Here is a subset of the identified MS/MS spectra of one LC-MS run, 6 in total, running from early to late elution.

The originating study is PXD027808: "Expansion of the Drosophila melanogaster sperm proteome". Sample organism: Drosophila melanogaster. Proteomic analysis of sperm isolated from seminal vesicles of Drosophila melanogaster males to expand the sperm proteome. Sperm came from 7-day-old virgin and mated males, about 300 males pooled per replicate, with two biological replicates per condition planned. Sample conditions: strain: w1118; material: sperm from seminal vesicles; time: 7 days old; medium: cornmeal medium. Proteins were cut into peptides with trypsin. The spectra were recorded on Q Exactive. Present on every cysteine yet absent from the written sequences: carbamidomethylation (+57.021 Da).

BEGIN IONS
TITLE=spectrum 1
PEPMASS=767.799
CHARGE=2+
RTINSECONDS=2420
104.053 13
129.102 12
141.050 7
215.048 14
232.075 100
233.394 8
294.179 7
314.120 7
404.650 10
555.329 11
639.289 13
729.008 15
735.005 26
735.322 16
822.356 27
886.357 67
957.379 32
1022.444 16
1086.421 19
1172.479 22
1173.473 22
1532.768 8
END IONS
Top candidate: ACMSGAASCVAM[Oxidation]M[Oxidation]R, 90%
Fragment annotation: 639.289 (y5), 886.357 (y7), 957.379 (y8), 1172.479 (y11), 232.075 (b2), 735.322 (y6-CH4SO), 822.356 (y7-CH4SO), 104.053 (immonium M), 1173.473 (y11 M+1)

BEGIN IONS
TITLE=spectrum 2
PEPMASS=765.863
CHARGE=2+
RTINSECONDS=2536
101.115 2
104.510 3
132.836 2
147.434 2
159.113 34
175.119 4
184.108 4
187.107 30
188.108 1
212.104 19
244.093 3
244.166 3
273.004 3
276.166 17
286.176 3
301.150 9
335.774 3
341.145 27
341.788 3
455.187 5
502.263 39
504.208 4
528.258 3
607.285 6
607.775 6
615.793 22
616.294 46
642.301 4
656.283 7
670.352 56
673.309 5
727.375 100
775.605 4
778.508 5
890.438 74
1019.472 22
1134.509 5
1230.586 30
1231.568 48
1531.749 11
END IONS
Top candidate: SVNPNEYGPAPETR, 99%
Fragment annotation: 175.119 (y1), 276.166 (y2), 502.263 (y4), 670.352 (y6), 727.375 (y7), 890.438 (y8), 1019.472 (y9), 1230.586 (y11), 615.793 (y11++), 187.107 (b2), 301.150 (b3), 607.285 (y11-NH3++), 159.113 (a2), 184.108 (internal NP-CO), 212.104 (internal NP), 244.093 (internal NE), 341.145 (internal PNE), 455.187 (internal NPNE), 504.208 (internal PNEY)

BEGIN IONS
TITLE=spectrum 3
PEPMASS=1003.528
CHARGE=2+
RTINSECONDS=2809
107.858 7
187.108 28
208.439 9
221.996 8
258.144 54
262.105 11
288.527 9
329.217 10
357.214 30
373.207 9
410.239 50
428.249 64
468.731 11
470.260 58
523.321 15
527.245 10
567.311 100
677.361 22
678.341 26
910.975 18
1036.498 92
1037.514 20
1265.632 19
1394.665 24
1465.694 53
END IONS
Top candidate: SVAVAIAETKPEDQPPPEK, 99%
Fragment annotation: 373.207 (y3), 470.260 (y4), 567.311 (y5), 1036.498 (y9), 1265.632 (y11), 1394.665 (y12), 187.108 (b2), 258.144 (b3), 357.214 (b4), 428.249 (b5), 677.361 (y6-H2O), 678.341 (y6-NH3), 410.239 (b5-H2O), 523.321 (b6-H2O), 329.217 (a4)

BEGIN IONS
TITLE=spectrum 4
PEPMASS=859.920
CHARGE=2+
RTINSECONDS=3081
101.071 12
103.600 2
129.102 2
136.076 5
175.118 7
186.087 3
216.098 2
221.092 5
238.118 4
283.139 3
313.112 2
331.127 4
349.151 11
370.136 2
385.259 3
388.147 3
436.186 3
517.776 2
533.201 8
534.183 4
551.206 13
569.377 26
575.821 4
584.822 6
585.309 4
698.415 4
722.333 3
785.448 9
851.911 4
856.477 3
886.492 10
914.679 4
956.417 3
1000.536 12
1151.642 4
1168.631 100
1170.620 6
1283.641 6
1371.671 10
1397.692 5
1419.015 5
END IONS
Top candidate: YGQSDPANTSEPILAR, 99%
Fragment annotation: 175.118 (y1), 569.377 (y5), 698.415 (y6), 785.448 (y7), 886.492 (y8), 1000.536 (y9), 1168.631 (y11), 584.822 (y11++), 1283.641 (y12), 221.092 (b2), 349.151 (b3), 436.186 (b4), 551.206 (b5), 575.821 (y11-H2O++), 533.201 (b5-H2O), 534.183 (b5-NH3), 186.087 (internal GQ), 216.098 (internal QS), 283.139 (internal PAN), 388.147 (internal GQSD), 101.071 (immonium Q), 136.076 (immonium Y)

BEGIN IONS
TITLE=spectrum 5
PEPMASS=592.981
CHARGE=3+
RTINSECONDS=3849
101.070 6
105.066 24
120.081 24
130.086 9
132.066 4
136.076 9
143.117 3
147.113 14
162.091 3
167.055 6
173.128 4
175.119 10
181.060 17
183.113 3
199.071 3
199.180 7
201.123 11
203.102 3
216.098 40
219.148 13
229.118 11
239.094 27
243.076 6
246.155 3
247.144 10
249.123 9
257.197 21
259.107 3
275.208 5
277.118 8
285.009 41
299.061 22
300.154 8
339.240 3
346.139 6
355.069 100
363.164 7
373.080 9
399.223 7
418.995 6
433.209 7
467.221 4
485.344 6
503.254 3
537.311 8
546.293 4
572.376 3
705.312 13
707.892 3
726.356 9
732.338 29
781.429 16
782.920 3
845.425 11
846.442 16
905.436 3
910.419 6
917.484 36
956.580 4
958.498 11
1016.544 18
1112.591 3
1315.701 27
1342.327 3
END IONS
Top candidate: SQFVADLVACNSPIKK, 99%
Fragment annotation: 147.113 (y1), 275.208 (y2), 485.344 (y4), 572.376 (y5), 846.442 (y7), 917.484 (y8), 1016.544 (y9), 1315.701 (y12), 707.892 (y13++), 781.429 (y14++), 216.098 (b2), 363.164 (b3), 130.086 (y1-NH3), 257.197 (y2-H2O), 199.071 (b2-NH3), 346.139 (b3-NH3), 300.154 (internal ADL), 339.240 (internal PIK), 399.223 (internal VADL), 433.209 (internal FVAD), 101.070 (immonium Q), 120.081 (immonium F)

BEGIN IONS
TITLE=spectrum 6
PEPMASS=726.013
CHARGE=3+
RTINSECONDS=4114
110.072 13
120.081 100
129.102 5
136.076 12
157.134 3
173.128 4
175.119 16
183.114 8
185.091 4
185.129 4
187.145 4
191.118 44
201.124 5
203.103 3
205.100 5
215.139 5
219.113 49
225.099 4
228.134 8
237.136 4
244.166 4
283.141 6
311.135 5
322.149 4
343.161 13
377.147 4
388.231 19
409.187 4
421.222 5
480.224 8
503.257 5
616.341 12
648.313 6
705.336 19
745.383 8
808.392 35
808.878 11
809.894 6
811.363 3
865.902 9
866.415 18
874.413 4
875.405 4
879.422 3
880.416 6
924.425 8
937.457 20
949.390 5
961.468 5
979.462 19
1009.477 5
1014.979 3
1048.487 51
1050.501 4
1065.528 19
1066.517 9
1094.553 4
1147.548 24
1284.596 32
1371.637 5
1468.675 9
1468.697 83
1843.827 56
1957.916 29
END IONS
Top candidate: FALNDFPSHVSSEEIDNVR, 99%
Fragment annotation: 175.119 (y1), 388.231 (y3), 503.257 (y4), 616.341 (y5), 745.383 (y6), 874.413 (y7), 961.468 (y8), 1048.487 (y9), 1147.548 (y10), 1371.637 (y12), 1468.697 (y13), 808.392 (y14++), 865.902 (y15++), 1957.916 (y17), 979.462 (y17++), 1014.979 (y18++), 219.113 (b2), 191.118 (a2), 157.134 (internal AL-CO), 185.091 (internal PS), 185.129 (internal AL), 225.099 (internal SH), 228.134 (internal LN), 237.136 (internal HV), 322.149 (internal PSH), 343.161 (internal LND), 377.147 (internal NDF), 110.072 (immonium H), 120.081 (immonium F)